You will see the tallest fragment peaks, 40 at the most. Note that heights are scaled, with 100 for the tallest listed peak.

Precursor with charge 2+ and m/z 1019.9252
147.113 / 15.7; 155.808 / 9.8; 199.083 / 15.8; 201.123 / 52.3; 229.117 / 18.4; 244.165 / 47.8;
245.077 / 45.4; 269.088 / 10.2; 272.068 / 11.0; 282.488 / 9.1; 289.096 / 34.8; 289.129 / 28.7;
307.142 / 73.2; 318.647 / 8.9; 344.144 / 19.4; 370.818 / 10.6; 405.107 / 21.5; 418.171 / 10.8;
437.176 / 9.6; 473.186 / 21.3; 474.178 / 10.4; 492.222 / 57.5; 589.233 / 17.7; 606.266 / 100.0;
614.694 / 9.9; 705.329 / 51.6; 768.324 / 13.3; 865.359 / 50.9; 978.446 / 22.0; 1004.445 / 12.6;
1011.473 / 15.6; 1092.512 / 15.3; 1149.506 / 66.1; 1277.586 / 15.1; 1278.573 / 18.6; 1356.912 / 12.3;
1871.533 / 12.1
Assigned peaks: y1 +K (147.113), y2 +C[Carbamidomethyl] (307.142), y4 +GQ (492.222), y5 +N (606.266), y6 +V (705.329), y7 +C[Carbamidomethyl] (865.359), y8 +L (978.446), y10 +GN (1149.506), y11 +Q (1277.586), b2 +DI (229.117), b3 +D (344.144), b4 +E (473.186), y2-H2O (289.129), y3-NH3 (418.171), y5-NH3 (589.233), a2 (201.123), int DE (245.077), int C[Carbamidomethyl]Q (289.096), int DEC[Carbamidomethyl] (405.107), int C[Carbamidomethyl]QQG (474.178)
Shortlist:
1. DIDEC[Carbamidomethyl]QQGNLC[Carbamidomethyl]VNGQC[Carbamidomethyl]K at M+1 - highly likely
Chemical formula: C78H128N26O32S3
Theoretical neutral mass: 2036.8350 Da
Bond coverage: 12 of 16
Taxon: Homo sapiens
Precursor neutral mass: 2037.836 Da (M+1 peak)
Residues the ladder does not order: D1-I2, C5-Q6, G8-N9, G14-Q15

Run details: Biological source: Homo sapiens. Sample conditions: clinical group: rheumatoid arthritis; material: CD19+ B cells; treatment: tocilizumab; time: 4 months; method: LC-MS/MS Q Exactive. Proteins were subjected to digestion with trypsin. The data were collected using HCD fragmentation.